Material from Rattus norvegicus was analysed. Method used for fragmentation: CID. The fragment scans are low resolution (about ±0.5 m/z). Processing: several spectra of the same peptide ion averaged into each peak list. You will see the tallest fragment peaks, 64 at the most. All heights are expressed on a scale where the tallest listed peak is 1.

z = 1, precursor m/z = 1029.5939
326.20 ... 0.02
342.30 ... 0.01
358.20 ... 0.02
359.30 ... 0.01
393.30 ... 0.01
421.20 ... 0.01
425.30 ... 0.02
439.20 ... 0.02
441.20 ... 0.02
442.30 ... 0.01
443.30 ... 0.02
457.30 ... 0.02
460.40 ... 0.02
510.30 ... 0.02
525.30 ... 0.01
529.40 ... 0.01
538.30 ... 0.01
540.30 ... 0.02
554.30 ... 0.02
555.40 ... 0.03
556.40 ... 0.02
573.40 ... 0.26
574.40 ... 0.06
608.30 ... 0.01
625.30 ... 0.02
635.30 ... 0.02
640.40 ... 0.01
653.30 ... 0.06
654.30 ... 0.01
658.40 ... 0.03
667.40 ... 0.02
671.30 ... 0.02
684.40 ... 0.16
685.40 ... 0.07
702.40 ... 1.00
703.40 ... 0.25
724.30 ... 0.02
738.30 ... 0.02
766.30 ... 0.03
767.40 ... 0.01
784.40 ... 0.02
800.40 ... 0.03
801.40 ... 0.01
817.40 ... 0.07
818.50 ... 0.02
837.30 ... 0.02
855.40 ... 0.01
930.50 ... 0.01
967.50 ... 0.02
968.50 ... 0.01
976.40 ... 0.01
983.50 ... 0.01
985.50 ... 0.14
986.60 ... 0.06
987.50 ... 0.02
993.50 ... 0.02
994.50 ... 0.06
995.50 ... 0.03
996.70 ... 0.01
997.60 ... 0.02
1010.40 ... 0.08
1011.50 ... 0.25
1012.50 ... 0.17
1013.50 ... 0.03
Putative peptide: VLDELTLAR [near certain, 99%]
Elemental formula: C45H80N12O15 | Order not shown by the fragments: V1-D3, L5-R9
Labelled peaks: 573.40 = y5+; 702.40 = y6+; 684.40 = y6-H2O+; 439.20 = b4-H2O+; 653.30 = b6-H2O+; 1011.50 = p-H2O+; 574.40 = y5+ M+1; 654.30 = b6-H2O+ M+1; 685.40 = y6-H2O+ M+1; 703.40 = y6+ M+1